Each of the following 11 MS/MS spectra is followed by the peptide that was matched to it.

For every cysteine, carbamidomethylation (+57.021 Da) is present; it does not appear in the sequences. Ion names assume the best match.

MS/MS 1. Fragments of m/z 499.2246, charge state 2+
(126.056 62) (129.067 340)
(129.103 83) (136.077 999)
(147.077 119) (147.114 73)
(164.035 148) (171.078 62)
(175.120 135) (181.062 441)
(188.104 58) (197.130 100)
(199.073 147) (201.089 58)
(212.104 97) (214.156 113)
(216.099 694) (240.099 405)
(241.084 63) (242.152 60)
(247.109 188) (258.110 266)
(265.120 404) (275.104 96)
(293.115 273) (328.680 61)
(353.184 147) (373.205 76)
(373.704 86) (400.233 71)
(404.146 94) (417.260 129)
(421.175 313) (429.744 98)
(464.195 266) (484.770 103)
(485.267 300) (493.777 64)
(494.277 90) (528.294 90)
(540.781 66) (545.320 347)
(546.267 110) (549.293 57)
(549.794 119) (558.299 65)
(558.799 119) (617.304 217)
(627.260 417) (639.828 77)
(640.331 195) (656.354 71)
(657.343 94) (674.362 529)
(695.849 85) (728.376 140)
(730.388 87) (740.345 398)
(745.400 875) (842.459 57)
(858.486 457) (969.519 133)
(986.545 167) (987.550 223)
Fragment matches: immonium Y 136.077 | y(1)+ 175.120 | b(2)-H2O+ 240.099 | b(2)-NH3+ 241.084 | b(2)+ 258.110 | b(3)-H2O+ 353.184 | y(3)+ 464.195 | y(4)+ 627.260 | y(5)+ 740.345
Best match: EQLYCER (95%)
Modified residues: only the fixed ones
Molecular formula: C41H64N12O15S
Matched intensity: 25%
Bonds covered: 4 of 6
Protein: Breast cancer metastasis-suppressor 1-like protein (LOC113503653, A0A7E5WMY6)
Taxon: Trichoplusia ni
Precursor neutral mass: 996.435 Da
Order taken from the database: E1-Q2, C5-E6

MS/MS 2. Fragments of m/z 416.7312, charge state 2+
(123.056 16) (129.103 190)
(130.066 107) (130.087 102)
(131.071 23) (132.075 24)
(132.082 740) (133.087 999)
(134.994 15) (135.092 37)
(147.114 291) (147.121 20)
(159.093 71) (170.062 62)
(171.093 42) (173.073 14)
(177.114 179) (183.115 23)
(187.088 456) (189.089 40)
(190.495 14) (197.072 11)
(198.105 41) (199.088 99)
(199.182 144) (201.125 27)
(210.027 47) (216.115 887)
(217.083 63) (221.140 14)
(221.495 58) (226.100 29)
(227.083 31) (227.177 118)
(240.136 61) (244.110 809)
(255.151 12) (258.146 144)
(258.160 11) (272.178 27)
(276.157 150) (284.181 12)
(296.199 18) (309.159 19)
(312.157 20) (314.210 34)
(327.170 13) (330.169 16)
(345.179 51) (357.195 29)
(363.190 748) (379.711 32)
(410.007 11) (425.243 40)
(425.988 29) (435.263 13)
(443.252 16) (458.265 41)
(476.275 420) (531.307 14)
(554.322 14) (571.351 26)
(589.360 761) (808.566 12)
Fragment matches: y(1)-H2O+ 129.103 | y(1)-NH3+ 130.087 | y(1)+ 147.114 | immonium W 159.093 | internal IS-H2O 183.115 | internal SE-CO 189.089 | internal LI-CO 199.182 | internal IS 201.125 | a(2)+ 216.115 | internal SE 217.083 | b(2)-H2O+ 226.100 | internal LI 227.177 | b(2)+ 244.110 | y(2)-H2O+ 258.146 | y(2)+ 276.157 | internal LIS-H2O 296.199 | internal ISE-H2O 312.157 | internal LIS 314.210 | internal ISE 330.169 | y(3)-H2O+ 345.179 | b(3)+ 357.195 | y(3)+ 363.190 | y(6)-NH3++ 379.711 | internal LISE 443.252 | y(4)-H2O+ 458.265 | y(4)+ 476.275 | y(5)-H2O+ 571.351 | y(5)+ 589.360
Best match: GWLISEK (99%)
Modified residues: none
Molecular formula: C39H61N9O11
Matched intensity: 61%
Bonds covered: 5 of 6
Protein: Reticulocalbin-3 (LOC113501104, A0A7E5WB83)
Taxon: Trichoplusia ni
Precursor neutral mass: 831.448 Da
Order taken from the database: G1-W2

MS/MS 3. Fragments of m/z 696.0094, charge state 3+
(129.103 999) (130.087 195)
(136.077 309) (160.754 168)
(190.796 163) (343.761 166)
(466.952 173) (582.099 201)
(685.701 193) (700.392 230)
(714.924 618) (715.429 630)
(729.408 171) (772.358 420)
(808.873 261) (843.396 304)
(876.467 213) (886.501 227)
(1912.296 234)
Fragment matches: y(1)-H2O+ 129.103 | y(1)-NH3+ 130.087 | immonium Y 136.077 | b(6)+ 729.408 | y(6)+ 772.358 | y(13)++ 808.873 | y(7)+ 843.396 | b(7)+ 876.467
Best match: KLEVMQFVMHAPSDYYK (90%)
Modified residues: none
Molecular formula: C96H144N22O26S2
Matched intensity: 49%
Bonds covered: 5 of 16
Protein: GATA zinc finger domain-containing protein 1 (LOC113506521, A0A7E5WXC1)
Taxon: Trichoplusia ni
Precursor neutral mass: 2085.006 Da
Order taken from the database: K1-V4, M5-Q6, V8-H10, P12-K17

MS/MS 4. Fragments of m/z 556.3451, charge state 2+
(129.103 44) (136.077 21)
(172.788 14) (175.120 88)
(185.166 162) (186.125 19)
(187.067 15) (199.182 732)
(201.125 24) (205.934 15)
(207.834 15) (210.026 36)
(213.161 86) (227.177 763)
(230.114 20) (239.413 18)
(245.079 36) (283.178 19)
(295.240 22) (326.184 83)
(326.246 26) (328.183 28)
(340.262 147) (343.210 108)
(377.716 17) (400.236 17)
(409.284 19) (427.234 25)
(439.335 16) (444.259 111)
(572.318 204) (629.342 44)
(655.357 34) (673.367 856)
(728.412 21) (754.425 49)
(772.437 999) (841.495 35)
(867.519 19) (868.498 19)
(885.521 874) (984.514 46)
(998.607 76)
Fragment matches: y(1)+ 175.120 | internal IV-CO 185.166 | a(2)+ 199.182 | internal VT 201.125 | internal IV 213.161 | b(2)+ 227.177 | internal TQ 230.114 | y(3)-NH3+ 326.184 | internal LIV 326.246 | y(6)-H2O++ 328.183 | b(3)+ 340.262 | y(3)+ 343.210 | y(7)-H2O++ 377.716 | y(4)-NH3+ 427.234 | b(4)+ 439.335 | y(4)+ 444.259 | y(5)+ 572.318 | y(6)-H2O+ 655.357 | y(6)+ 673.367 | y(7)-H2O+ 754.425 | y(7)+ 772.437 | y(8)-NH3+ 868.498 | y(8)+ 885.521 | y(9)+ 998.607
Best match: LLIVTQTPAR (99%)
Modified residues: none
Molecular formula: C50H90N14O14
Matched intensity: 92%
Bonds covered: 8 of 9
Protein: La-related protein 1-like (LOC113508673, A0A7E5X2W4)
Taxon: Trichoplusia ni
Precursor neutral mass: 1110.676 Da
Order taken from the database: P8-A9

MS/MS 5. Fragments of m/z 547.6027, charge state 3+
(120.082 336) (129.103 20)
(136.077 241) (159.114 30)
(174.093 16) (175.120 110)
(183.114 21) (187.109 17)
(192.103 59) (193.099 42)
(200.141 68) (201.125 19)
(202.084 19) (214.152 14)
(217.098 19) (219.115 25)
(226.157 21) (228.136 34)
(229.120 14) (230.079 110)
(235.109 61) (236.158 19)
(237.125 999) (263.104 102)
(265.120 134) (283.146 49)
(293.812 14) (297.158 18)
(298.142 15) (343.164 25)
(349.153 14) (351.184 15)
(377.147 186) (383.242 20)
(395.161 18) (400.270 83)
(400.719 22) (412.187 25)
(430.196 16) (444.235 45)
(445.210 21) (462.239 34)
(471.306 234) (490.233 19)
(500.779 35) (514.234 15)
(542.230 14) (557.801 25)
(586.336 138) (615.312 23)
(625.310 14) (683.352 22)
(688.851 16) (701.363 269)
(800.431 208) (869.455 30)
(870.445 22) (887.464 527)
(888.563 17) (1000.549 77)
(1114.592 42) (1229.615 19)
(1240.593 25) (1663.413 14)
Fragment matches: immonium F 120.082 | immonium Y 136.077 | internal SV-CO 159.114 | y(1)+ 175.120 | internal LS-H2O 183.114 | internal SV 187.109 | internal NL-CO 200.141 | internal LS 201.125 | internal DN-CO 202.084 | internal PK 226.157 | internal NL 228.136 | internal DN 230.079 | internal FD-CO 235.109 | y(4)++ 236.158 | a(2)+ 237.125 | internal FD 263.104 | b(2)+ 265.120 | internal DNL 343.164 | y(6)++ 351.184 | internal FDN 377.147 | y(3)-NH3+ 383.242 | y(3)+ 400.270 | y(7)++ 400.719 | b(3)+ 412.187 | internal DNLS 430.196 | y(8)++ 444.235 | y(4)+ 471.306 | internal FDNL 490.233 | y(9)++ 500.779 | y(10)++ 557.801 | y(5)+ 586.336 | y(11)++ 615.312 | y(6)-H2O+ 683.352 | y(12)++ 688.851 | y(6)+ 701.363 | y(7)+ 800.431 | y(8)-H2O+ 869.455 | y(8)-NH3+ 870.445 | y(8)+ 887.464 | y(9)+ 1000.549 | y(10)+ 1114.592 | y(11)+ 1229.615
Best match: TYFDNLSVDDAPKR (99%)
Modified residues: none
Molecular formula: C72H109N19O25
Matched intensity: 90%
Bonds covered: 11 of 13
Protein: Kinesin-like protein KIF20B isoform X1 (LOC113499871, A0A7E5W7P1)
Taxon: Trichoplusia ni
Precursor neutral mass: 1639.786 Da
Order taken from the database: T1-Y2, P12-K13

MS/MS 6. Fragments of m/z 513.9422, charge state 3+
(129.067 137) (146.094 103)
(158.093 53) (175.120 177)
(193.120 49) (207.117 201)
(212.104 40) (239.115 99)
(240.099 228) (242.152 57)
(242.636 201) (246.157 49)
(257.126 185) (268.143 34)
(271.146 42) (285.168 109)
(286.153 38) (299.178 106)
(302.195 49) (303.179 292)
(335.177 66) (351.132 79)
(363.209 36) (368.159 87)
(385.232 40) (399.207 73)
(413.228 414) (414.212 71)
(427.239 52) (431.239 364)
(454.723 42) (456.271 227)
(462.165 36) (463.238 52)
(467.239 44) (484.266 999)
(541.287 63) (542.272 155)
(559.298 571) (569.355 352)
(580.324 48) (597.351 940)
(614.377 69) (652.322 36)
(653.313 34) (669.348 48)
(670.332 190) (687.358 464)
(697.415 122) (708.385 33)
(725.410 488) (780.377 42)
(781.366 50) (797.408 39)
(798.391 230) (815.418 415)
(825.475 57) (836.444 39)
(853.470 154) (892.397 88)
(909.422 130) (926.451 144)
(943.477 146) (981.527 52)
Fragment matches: internal GA 129.067 | y(1)-NH3+ 158.093 | y(1)+ 175.120 | b(3)++ 207.117 | internal LQ 242.152 | b(4)++ 242.636 | y(2)+ 246.157 | internal QQ 257.126 | b(2)-NH3+ 268.143 | b(2)+ 285.168 | y(3)-NH3+ 286.153 | b(5)++ 299.178 | y(3)+ 303.179 | b(6)++ 363.209 | a(3)+ 385.232 | b(3)+ 413.228 | y(4)-NH3+ 414.212 | b(7)++ 427.239 | y(4)+ 431.239 | a(4)+ 456.271 | b(4)-NH3+ 467.239 | b(4)+ 484.266 | y(5)-NH3+ 542.272 | y(5)+ 559.298 | a(5)+ 569.355 | b(5)-NH3+ 580.324 | b(5)+ 597.351 | y(6)-NH3+ 670.332 | y(6)+ 687.358 | a(6)+ 697.415 | b(6)-NH3+ 708.385 | b(6)+ 725.410 | y(7)-NH3+ 798.391 | y(7)+ 815.418 | a(7)+ 825.475 | b(7)-NH3+ 836.444 | b(7)+ 853.470 | y(8)-NH3+ 926.451 | y(8)+ 943.477 | b(8)+ 981.527
Best match: RQQALQQQQQGAR (99%)
Modified residues: none
Molecular formula: C61H106N26O21
Matched intensity: 84%
Bonds covered: 11 of 12
Protein: Cyclin-T-like (LOC113504303, A0A7E5WQB7)
Taxon: Trichoplusia ni
Precursor neutral mass: 1538.805 Da
Order taken from the database: R1-Q2

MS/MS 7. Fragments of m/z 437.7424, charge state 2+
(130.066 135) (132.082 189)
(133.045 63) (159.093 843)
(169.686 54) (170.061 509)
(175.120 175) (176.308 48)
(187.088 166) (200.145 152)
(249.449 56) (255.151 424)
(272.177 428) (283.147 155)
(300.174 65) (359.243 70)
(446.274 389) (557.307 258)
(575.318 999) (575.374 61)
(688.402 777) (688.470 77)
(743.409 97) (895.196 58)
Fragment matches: immonium W 159.093 | y(1)+ 175.120 | a(2)+ 272.177 | b(2)+ 300.174 | y(3)+ 359.243 | y(4)+ 446.274 | y(5)-H2O+ 557.307 | y(5)+ 575.318 | y(6)+ 688.402
Best match: WLESALR (99%)
Modified residues: none
Molecular formula: C40H63N11O11
Matched intensity: 64%
Bonds covered: 5 of 6
Protein: HECT-type E3 ubiquitin transferase (LOC113492745, A0A7E5VD20)
Taxon: Trichoplusia ni
Precursor neutral mass: 873.470 Da
Order taken from the database: A5-L6

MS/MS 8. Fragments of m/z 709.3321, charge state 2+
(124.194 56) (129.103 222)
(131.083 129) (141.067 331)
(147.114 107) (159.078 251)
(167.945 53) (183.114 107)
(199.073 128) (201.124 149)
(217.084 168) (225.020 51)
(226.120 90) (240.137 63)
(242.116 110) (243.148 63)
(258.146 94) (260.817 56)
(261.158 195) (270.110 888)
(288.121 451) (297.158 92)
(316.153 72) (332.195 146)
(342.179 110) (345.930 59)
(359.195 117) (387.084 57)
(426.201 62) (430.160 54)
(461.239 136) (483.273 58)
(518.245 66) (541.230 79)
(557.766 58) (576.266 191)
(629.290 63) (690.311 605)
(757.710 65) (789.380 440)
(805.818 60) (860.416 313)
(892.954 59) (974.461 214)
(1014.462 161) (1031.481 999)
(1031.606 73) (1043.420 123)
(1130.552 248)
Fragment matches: y(1)-H2O+ 129.103 | a(2)+ 131.083 | b(2)-H2O+ 141.067 | y(1)+ 147.114 | b(2)+ 159.078 | internal SE-H2O 199.073 | internal SE 217.084 | y(2)-H2O+ 243.148 | y(2)+ 261.158 | b(3)-H2O+ 270.110 | b(3)+ 288.121 | internal SEV 316.153 | y(3)+ 332.195 | internal VGNA 342.179 | b(5)-H2O+ 426.201 | internal NDEA 430.160 | y(4)+ 461.239 | b(6)-NH3+ 541.230 | y(5)+ 576.266 | b(7)+ 629.290 | y(6)+ 690.311 | y(7)+ 789.380 | y(8)+ 860.416 | y(9)+ 974.461 | y(10)-NH3+ 1014.462 | y(10)+ 1031.481 | y(11)+ 1130.552
Best match: ASEVGNAVNDEANK (99%)
Modified residues: none
Molecular formula: C56H92N18O25
Matched intensity: 80%
Bonds covered: 12 of 13
Protein: Ankyrin-1-like isoform X1 (LOC113497879, A0A7E5VYS0)
Taxon: Trichoplusia ni
Precursor neutral mass: 1416.650 Da
Order taken from the database: A1-S2

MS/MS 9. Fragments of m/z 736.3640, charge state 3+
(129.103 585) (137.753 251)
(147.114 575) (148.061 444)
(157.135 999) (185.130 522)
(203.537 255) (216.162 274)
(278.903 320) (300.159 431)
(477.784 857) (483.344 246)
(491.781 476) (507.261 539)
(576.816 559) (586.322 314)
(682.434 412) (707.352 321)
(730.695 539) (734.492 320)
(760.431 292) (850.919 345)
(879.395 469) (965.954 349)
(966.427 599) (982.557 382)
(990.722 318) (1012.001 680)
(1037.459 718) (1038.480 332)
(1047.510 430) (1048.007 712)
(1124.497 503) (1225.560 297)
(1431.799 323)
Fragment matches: y(1)-H2O+ 129.103 | y(1)+ 147.114 | a(2)+ 157.135 | b(2)+ 185.130 | b(3)+ 300.159 | b(8)++ 491.781 | y(4)+ 507.261 | b(10)-H2O++ 576.816 | b(6)+ 682.434 | y(6)+ 707.352 | precursor-NH3+++ 730.695 | b(16)++ 850.919 | y(8)+ 879.395 | b(18)-NH3++ 965.954 | y(9)+ 966.427 | b(8)+ 982.557 | y(18)++ 1012.001 | y(10)+ 1037.459 | y(19)++ 1047.510 | y(19)++ 13C 1048.007 | y(11)+ 1124.497 | y(12)+ 1225.560
Best match: LADLLRYHTSASGDEACSLK (99%)
Modified residues: only the fixed ones
Molecular formula: C93H151N27O33S
Matched intensity: 72%
Bonds covered: 12 of 19
Protein: Heat shock protein 83 (LOC113496266, A0A7E5VSK5)
Taxon: Trichoplusia ni
Precursor neutral mass: 2206.070 Da
Order taken from the database: L4-R6, Y7-H8, G13-D14, E15-A16, C17-L19

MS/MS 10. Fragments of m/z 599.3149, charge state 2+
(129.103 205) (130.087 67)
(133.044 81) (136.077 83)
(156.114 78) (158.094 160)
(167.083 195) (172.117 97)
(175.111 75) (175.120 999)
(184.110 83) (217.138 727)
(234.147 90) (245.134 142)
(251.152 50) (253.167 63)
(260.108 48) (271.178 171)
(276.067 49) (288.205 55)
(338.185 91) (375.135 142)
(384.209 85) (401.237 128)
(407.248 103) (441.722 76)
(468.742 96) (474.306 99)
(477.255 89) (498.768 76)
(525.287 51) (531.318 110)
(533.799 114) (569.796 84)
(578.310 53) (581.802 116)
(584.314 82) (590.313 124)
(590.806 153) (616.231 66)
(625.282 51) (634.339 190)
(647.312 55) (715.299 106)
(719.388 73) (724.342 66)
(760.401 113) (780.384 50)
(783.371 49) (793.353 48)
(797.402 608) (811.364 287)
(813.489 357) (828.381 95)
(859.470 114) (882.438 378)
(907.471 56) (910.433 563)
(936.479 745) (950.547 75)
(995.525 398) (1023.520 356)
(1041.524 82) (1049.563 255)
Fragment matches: immonium C(cam) 133.044 | immonium Y 136.077 | y(1)-NH3+ 158.094 | y(1)+ 175.120 | a(2)+ 217.138 | b(2)+ 245.134 | y(2)-NH3+ 271.178 | y(2)+ 288.205 | b(3)-NH3+ 384.209 | b(3)+ 401.237 | y(7)-NH3++ 468.742 | y(4)+ 474.306 | y(7)++ 477.255 | y(8)-NH3++ 525.287 | y(8)++ 533.799 | precursor-H2O++ 590.313 | precursor-NH3++ 590.806 | y(5)+ 634.339 | a(6)+ 783.371 | b(6)-H2O+ 793.353 | y(6)+ 797.402 | b(6)+ 811.364 | a(7)+ 882.438 | b(7)+ 910.433 | y(7)-NH3+ 936.479 | a(8)+ 995.525 | b(8)+ 1023.520 | y(8)-NH3+ 1049.563
Best match: MIRYCSVIR (99%)
Modified residues: only the fixed ones
Molecular formula: C51H88N16O13S2
Matched intensity: 68%
Bonds covered: 8 of 8
Protein: 60S ribosomal protein L3 (LOC113506956, A0A7E5WYP5)
Taxon: Trichoplusia ni
Precursor neutral mass: 1196.615 Da
Order taken from the database: none

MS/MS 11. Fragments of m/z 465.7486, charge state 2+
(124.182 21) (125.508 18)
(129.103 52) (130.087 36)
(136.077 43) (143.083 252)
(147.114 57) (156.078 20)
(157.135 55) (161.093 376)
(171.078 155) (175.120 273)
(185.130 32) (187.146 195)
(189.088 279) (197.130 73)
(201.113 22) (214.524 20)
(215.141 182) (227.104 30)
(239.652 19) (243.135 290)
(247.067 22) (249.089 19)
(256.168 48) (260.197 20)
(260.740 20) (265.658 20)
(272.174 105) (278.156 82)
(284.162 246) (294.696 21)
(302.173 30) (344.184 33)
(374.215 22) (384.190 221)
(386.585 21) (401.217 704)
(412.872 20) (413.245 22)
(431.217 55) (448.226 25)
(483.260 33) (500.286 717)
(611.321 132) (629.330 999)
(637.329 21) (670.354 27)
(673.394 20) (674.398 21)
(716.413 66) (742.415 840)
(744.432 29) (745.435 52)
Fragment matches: a(2)+ 161.093 | b(2)-H2O+ 171.078 | y(1)+ 175.120 | internal TL-CO 187.146 | b(2)+ 189.088 | internal VP 197.130 | internal TL 215.141 | internal PE 227.104 | internal LE 243.135 | b(3)-H2O+ 284.162 | b(3)+ 302.173 | internal TLE 344.184 | y(3)-NH3+ 384.190 | y(3)+ 401.217 | b(4)+ 431.217 | y(4)-NH3+ 483.260 | y(4)+ 500.286 | y(5)-H2O+ 611.321 | y(5)+ 629.330 | y(6)+ 742.415
Best match: STLEVPER (99%)
Modified residues: none
Molecular formula: C39H67N11O15
Matched intensity: 81%
Bonds covered: 5 of 7
Protein: Kinesin-like protein KIF20B isoform X1 (LOC113499871, A0A7E5W7P1)
Taxon: Trichoplusia ni
Precursor neutral mass: 929.483 Da
Order taken from the database: S1-T2, P6-E7

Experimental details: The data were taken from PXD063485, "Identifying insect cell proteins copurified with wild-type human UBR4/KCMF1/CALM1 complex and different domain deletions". Organism: Trichoplusia ni. Sample details: strain: High Five cells; material: purified recombinant human UBR4/KCMF1/CALM1 complex with copurified insect proteins; extract: HisTrap affinity and size-exclusion purification. Digestion: trypsin. MS/MS on Orbitrap Exploris 480, fragmentation by HCD.